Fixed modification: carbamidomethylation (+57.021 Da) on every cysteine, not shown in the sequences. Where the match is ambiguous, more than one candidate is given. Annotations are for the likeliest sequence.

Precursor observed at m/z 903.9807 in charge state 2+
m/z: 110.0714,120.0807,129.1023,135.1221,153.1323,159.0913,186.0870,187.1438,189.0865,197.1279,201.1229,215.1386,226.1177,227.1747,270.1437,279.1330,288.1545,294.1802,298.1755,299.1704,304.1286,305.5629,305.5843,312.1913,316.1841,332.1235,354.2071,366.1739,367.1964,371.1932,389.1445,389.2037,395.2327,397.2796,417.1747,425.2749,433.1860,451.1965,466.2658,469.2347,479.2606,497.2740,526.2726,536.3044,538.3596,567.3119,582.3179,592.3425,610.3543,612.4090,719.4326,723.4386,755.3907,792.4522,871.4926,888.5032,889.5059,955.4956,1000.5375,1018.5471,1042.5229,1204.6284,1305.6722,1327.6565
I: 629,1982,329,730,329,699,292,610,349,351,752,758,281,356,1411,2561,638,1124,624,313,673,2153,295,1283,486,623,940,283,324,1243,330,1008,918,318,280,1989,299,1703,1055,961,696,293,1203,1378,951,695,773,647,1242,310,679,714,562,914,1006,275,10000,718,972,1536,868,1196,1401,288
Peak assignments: y1 = 153.1323; y4 = 354.2071; y5 = 469.2347; y6 = 582.3179; y8 = 792.4522; y9 = 889.5059; y10 = 1018.5471; y11 = 1204.6284; y12 = 1305.6722; b2 = 189.0865; b3 = 288.1545; b4 = 389.2037; y1-18 = 135.1221; y9-18 = 871.4926; y10-18 = 1000.5375; b3-18 = 270.1437; b4-18 = 371.1932; int(TL-28) = 187.1438; int(TL-18) = 197.1279; int(VT) = 201.1229; int(TL) = 215.1386; int(LL) = 227.1747; int(TLT-18) = 298.1755; int(TLT) = 316.1841; int(TWE) = 417.1747; int(PPLLD) = 536.3044; imm(W) = 159.0913
Putative IDs: {"TSVTLTWEPPLLDGGSK[+6.0201]": "secure"}
Molecular formula: C75[13C]6H129N19O27
Theoretical neutral mass: 1805.9507 Da
Cleavages seen: 12 of 16
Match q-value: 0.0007
Protein: Titin (Ttn, A2ASS6)
Precursor neutral mass: 1805.947 Da

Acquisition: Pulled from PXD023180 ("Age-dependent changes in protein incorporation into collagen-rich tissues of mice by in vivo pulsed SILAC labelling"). Source organism: Mus musculus. Recorded for this sample: treatment: pulsed SILAC heavy lysine diet. Proteins were digested with trypsin. Ions fragmented via HCD.